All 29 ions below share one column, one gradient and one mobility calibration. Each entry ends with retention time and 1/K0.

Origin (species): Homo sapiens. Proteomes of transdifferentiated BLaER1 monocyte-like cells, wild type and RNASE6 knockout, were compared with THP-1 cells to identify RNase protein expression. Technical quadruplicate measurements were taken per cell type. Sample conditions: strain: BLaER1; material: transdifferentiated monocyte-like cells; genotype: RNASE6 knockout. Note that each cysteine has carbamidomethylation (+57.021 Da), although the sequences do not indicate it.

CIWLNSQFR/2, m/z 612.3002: 59.3 min, 1/K0 0.918
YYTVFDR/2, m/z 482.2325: 38.7 min, 1/K0 0.838
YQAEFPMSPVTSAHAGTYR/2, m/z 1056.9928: 52.3 min, 1/K0 1.193
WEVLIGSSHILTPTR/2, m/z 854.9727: 69.3 min, 1/K0 1.142
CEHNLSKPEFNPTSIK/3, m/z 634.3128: 31.0 min, 1/K0 0.883
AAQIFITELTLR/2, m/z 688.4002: 79.2 min, 1/K0 0.972
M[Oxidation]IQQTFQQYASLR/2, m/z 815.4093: 57.7 min, 1/K0 1.039
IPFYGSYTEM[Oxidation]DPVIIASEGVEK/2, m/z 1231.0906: 79.7 min, 1/K0 1.291
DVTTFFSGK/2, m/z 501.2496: 57.0 min, 1/K0 0.802
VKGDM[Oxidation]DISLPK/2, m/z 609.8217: 22.1 min, 1/K0 0.921
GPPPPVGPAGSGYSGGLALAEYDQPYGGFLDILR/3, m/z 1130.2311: 92.0 min, 1/K0 1.117
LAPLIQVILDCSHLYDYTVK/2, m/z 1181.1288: 92.9 min, 1/K0 1.386
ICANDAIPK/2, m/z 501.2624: 22.1 min, 1/K0 0.851
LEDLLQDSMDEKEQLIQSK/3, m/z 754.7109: 68.4 min, 1/K0 0.903
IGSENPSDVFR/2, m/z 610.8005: 39.3 min, 1/K0 0.927
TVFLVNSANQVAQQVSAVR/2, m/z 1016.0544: 75.8 min, 1/K0 1.262
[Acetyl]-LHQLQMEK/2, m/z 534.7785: 20.1 min, 1/K0 0.872
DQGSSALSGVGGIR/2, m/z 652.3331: 38.8 min, 1/K0 0.927
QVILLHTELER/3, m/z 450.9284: 44.5 min, 1/K0 0.824
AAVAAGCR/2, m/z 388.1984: 3.2 min, 1/K0 0.737
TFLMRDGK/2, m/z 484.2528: 39.6 min, 1/K0 0.814
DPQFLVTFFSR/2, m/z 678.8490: 88.4 min, 1/K0 0.949
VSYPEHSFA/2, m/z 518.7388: 28.2 min, 1/K0 0.835
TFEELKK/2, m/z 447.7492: 9.5 min, 1/K0 0.777
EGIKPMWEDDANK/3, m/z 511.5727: 35.1 min, 1/K0 0.814
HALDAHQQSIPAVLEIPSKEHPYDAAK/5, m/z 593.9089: 50.5 min, 1/K0 0.923
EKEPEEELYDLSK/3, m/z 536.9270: 44.9 min, 1/K0 0.828
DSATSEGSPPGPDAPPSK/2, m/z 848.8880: 16.3 min, 1/K0 1.007
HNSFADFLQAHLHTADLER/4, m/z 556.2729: 72.4 min, 1/K0 0.817